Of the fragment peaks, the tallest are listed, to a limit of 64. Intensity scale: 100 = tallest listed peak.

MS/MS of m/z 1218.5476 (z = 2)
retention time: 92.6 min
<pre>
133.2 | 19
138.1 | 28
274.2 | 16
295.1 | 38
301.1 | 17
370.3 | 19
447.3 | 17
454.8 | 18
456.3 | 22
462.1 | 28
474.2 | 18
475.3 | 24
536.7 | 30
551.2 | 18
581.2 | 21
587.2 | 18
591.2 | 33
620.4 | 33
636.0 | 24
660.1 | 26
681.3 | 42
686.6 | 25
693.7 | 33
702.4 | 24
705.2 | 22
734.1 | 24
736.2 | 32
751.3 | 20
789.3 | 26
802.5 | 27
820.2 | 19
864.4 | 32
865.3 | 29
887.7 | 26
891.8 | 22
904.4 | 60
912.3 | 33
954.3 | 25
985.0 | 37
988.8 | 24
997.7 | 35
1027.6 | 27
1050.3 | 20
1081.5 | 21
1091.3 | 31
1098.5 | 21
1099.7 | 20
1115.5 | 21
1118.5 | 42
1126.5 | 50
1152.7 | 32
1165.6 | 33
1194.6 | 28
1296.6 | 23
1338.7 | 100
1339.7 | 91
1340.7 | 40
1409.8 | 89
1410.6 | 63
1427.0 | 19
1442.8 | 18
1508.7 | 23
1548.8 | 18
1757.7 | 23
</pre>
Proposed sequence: FFNSGQSC[Carbamidomethyl]VAPDYVLC[Carbamidomethyl]TDEVK [probable]
PTMs: carbamidomethylation on C8 and carbamidomethylation on C16
Chemical formula: C106H158N26O36S2
Calculated mass: 2435.0773 Da
Precursor error: +1.4 ppm
Cleavages seen: 9 of 20
Source protein: Aldehyde dehydrogenase (aldh3b1, Q7ZU10)
Residues: 237-257
Order taken from the database: N3-Q6, S7-C8, P11-D12, Y13-V14, T17-K21
Peak annotations: b2 = 295.1 | y5 = 591.2 | b6 = 681.3 | y6 = 751.3 | y7 = 864.4 | b9 = 1027.6 | b10-17 = 1081.5 | b10 = 1098.5 | y9 = 1126.5 | y11 = 1338.7 | y11 M+1 = 1339.7 | y12 = 1409.8 | y12 M+1 = 1410.6 | y13 = 1508.7

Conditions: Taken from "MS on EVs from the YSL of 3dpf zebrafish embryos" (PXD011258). Origin (species): Danio rerio. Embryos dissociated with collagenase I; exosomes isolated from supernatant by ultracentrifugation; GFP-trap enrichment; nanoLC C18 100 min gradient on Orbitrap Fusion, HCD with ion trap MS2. Experimental condition: material: extracellular vesicles. The protein sample was treated with trypsin for digestion. Tandem mass spectra were obtained on LTQ Orbitrap by means of HCD fragmentation. Fragments were measured at unit resolution, so match them within 0.5 m/z.